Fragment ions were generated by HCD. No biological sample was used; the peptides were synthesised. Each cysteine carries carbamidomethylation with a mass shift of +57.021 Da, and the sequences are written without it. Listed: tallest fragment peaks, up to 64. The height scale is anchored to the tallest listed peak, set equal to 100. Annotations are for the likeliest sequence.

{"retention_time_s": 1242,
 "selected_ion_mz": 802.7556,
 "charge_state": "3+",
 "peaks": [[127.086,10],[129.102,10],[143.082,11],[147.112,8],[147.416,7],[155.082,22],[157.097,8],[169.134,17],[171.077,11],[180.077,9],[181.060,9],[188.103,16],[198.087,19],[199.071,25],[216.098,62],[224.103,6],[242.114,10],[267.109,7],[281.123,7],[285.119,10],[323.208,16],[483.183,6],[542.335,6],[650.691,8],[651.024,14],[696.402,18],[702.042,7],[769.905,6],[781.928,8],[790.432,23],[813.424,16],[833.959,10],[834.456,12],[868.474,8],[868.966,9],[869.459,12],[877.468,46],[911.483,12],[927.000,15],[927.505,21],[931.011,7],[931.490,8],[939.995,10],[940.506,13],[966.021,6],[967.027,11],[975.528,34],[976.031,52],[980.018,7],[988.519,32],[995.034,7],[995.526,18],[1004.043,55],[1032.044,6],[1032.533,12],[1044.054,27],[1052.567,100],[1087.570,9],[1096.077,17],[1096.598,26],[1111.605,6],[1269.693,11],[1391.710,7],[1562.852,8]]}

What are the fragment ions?
147.112 y1; 542.335 y5; 696.402 y7; 1111.605 y11; 1269.693 y13; 790.432 y16++; 833.959 y17++; 877.468 y18++; 927.000 y19++; 975.528 y20++; 1004.043 y21++; 1052.567 y22++; 702.042 y22+++; 1096.077 y23++; 216.098 b2; 129.102 y1-H2O; 1562.852 y16-NH3; 781.928 y16-NH3++; 868.474 y18-H2O++; 868.966 y18-NH3++; 967.027 y20-NH3++; 995.034 y21-H2O++; 995.526 y21-NH3++; 1044.054 y22-NH3++; 1087.570 y23-NH3++; 198.087 b2-H2O; 199.071 b2-NH3; 285.119 b3-H2O; 188.103 a2; 127.086 PG-CO internal; 155.082 PG internal; 224.103 SPG-H2O internal; 242.114 SPG internal; 834.456 y17++ iso1; 927.505 y19++ iso1; 976.031 y20++ iso1

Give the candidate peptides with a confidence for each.
- NTSPGPVSSPGRASGTTRPGPLGQK | 0.99